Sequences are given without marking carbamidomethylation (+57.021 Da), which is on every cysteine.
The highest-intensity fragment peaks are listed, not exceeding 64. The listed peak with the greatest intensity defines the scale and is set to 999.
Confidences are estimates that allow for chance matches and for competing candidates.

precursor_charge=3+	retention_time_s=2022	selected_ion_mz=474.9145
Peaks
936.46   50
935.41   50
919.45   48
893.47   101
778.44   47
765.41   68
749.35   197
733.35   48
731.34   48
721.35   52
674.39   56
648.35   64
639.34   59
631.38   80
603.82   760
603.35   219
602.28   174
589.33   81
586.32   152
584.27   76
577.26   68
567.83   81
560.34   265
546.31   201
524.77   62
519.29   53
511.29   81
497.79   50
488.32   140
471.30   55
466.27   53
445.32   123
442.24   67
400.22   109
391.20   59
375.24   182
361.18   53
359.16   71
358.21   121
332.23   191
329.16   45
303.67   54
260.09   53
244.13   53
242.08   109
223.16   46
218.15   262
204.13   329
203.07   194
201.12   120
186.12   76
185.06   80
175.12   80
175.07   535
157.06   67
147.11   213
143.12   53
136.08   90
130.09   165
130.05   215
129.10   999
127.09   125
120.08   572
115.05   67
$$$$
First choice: DSGVKDFADLK[+43.0058]GK (probable, 90%)
Modified residues: carbamylation on K11
Theoretical neutral mass: 1421.7151 Da
Error: +4.6 ppm
Matched intensity: 55%
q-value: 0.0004
Observed mass: 1421.722 Da
Peak labels:
129.10	y1-H2O
120.08	imm F
175.07	a2
204.13	y2
147.11	y1
749.35	b7
203.07	b2
375.24	y3
602.28	b6
130.09	y1-NH3
586.32	y5-NH3
488.32	y4
358.21	y3-NH3
242.08	b3-H2O
400.22	DLK[+43.0058] internal
185.06	b2-H2O
584.27	b6-H2O
186.12	y2-H2O
359.16	b4
391.20	KDF internal
674.39	y6
471.30	y4-NH3
260.09	b3
244.13	b5^2
721.35	a7
935.41	b9
919.45	y8-NH3
731.34	b7-H2O

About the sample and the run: Origin (species): Burkholderia sp. H5.7(2011). Digestion was done with trypsin. Instrument for these spectra: Q Exactive.